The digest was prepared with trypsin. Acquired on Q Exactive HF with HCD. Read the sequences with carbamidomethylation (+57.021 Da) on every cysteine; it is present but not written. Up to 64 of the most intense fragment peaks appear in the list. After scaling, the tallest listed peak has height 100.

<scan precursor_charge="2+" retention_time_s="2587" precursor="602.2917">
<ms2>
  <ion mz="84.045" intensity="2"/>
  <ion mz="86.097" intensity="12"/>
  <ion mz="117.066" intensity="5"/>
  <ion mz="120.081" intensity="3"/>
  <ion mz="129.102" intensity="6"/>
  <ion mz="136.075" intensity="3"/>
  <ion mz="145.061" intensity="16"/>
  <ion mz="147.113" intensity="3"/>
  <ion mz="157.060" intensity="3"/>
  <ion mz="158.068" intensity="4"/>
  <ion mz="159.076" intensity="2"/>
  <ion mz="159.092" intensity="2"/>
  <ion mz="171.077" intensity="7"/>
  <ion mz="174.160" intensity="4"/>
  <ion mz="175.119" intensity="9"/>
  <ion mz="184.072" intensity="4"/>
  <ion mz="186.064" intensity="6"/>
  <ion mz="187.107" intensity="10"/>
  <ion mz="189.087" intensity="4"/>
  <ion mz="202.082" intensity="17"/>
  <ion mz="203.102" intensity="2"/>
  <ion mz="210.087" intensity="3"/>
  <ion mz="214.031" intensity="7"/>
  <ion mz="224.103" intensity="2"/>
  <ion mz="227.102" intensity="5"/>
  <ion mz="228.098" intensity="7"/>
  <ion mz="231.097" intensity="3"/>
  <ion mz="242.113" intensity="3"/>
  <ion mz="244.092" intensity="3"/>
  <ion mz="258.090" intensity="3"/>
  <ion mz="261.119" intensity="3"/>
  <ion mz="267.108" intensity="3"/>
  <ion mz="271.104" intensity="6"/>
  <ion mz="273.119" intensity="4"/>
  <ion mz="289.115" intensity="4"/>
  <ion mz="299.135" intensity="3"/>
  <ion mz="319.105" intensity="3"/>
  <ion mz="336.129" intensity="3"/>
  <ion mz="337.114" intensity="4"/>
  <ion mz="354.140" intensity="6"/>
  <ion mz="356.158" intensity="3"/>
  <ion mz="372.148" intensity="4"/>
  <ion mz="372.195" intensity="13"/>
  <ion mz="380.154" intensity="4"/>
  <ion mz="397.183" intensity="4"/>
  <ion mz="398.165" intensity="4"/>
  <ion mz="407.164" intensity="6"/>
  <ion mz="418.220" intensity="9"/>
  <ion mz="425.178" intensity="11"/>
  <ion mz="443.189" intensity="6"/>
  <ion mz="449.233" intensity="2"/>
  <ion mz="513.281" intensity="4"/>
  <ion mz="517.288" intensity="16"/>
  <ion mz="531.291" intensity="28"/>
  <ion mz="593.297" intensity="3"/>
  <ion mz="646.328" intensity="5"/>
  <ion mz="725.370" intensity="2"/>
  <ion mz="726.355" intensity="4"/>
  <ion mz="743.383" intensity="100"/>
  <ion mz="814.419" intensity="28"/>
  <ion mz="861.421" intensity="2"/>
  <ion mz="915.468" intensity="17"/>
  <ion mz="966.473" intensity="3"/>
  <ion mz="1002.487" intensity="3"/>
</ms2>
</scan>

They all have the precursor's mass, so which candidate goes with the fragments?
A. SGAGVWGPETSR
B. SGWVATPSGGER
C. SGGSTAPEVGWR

(C)

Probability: 99%
Peak identities: 743.383 -> y6, 814.419 -> y7, 202.082 -> b3, 915.468 -> y8, 145.061 -> b2, 517.288 -> y4, 372.195 -> y6^2, 418.220 -> y3, 175.119 -> y1, 171.077 -> internal ST-H2O, 271.104 -> b4-H2O, 443.189 -> b6-H2O, 646.328 -> y5, 227.102 -> internal PE, 117.066 -> a2, 184.072 -> b3-H2O, 289.115 -> b4, 189.087 -> internal ST, 726.355 -> y6-NH3, 372.148 -> b5-H2O, 261.119 -> a4, 84.045 -> immonium E-H2O, 725.370 -> y6-H2O, 159.092 -> immonium W, 449.233 -> y8-H2O^2